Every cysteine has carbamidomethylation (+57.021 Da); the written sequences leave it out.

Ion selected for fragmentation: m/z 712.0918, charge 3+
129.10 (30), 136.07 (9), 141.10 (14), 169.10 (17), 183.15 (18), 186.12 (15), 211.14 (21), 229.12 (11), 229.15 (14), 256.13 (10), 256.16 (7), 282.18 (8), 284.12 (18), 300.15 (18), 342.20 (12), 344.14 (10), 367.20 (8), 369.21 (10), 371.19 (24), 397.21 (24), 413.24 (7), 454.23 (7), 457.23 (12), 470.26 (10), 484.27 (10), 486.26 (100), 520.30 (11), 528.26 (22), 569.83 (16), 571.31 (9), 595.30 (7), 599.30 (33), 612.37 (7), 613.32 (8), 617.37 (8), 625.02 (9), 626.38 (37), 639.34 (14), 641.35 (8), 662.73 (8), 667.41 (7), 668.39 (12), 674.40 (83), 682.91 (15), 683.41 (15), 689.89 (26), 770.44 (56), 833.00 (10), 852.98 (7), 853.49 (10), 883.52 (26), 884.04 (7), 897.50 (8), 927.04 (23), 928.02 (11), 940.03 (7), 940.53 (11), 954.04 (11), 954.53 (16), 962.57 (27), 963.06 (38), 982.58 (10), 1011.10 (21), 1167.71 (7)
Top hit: IPASTGAAKAVGKVIPELNGKL
Confidence: 0.90
Theoretical neutral mass: 2133.2521 Da; Explained intensity: 45%; Bonds covered: 9 of 21; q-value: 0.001; From protein: Glyceraldehyde-3-phosphate dehydrogenase (GAPDH, P04406); Location: 207-228; Termini: one end was not made by the enzyme
Fragment ions: 770.44 y7 | 883.52 y8 | 982.58 y9 | 1167.71 y11 | 833.00 y17++ | 927.04 y19++ | 962.57 y20++ | 1011.10 y21++ | 211.14 b2 | 282.18 b3 | 369.21 b4 | 470.26 b5 | 484.27 b11++ | 626.38 b14++ | 682.91 b15++ | 954.04 y20-NH3++ | 617.37 b14-H2O++ | 674.40 b15-NH3++ | 183.15 a2 | 256.13 PAS internal | 454.23 PELN internal | 639.34 PELNGK internal | 954.53 y20-NH3++ isotope | 963.06 y20++ isotope

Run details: The origin of the sample is Homo sapiens. The study assesses protamine isoforms and post-translational modifications in human sperm to find how they differ in infertile men with reduced sperm motility or low sperm count. Sperm from fertile normozoospermic men, infertile asthenozoospermic men and infertile oligoasthenoteratozoospermic men were analysed by top-down and bottom-up LC-MS. These bottom-up runs digest gel-isolated protamine bands with trypsin, chymotrypsin or elastase. Sample details: material: sperm; extract: acid-extracted protamines, gel bands of protamine 1 and 2. The proteins were cleaved with chymotrypsin. The mass spectrometer used for acquisition was Orbitrap Fusion Lumos.